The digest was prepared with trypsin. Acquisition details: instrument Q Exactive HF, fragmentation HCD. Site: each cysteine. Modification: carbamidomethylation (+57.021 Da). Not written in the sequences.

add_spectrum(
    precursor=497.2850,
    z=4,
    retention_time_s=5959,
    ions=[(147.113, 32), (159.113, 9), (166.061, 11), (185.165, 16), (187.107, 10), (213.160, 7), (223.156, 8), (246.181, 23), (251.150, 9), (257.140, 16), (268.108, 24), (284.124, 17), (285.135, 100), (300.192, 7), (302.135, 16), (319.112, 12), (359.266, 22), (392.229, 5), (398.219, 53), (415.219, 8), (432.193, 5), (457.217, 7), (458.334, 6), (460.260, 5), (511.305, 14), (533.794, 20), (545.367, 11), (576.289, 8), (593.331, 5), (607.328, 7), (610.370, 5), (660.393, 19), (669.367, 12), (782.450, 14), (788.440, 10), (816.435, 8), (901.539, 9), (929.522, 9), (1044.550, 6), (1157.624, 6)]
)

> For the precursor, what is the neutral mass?
Multiplying (m/z − 1.00728) by 4 gives a neutral mass of 1985.111 Da.

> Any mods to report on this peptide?
No modifications to list.

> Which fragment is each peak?
147.113 -> y(1), 246.181 -> y(2), 359.266 -> y(3), 458.334 -> y(4), 545.367 -> y(5), 660.393 -> y(6), 285.135 -> b(2), 398.219 -> b(3), 511.305 -> b(4), 610.370 -> b(5), 533.794 -> b(9)^2+, 607.328 -> b(10)^2+, 257.140 -> a(2), 159.113 -> internal SV-CO, 185.165 -> internal LV-CO, 187.107 -> internal SV, 213.160 -> internal LV, 223.156 -> internal HI-CO, 251.150 -> internal HI, 284.124 -> internal DSV-H2O, 300.192 -> internal SVL, 302.135 -> internal DSV, 415.219 -> internal IDSV, 457.217 -> internal ANRD

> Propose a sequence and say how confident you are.
#1 FHILVANRDFIDSVLVK (prob. 99%)

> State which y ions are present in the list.
y1, y2, y3, y4, y5 and y6.

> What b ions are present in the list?
b2, b3, b4, b5, b9 and b10.

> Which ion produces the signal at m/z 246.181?
The ion y(2) accounts for m/z 246.181: the last 2 residues (VK), charge 1+.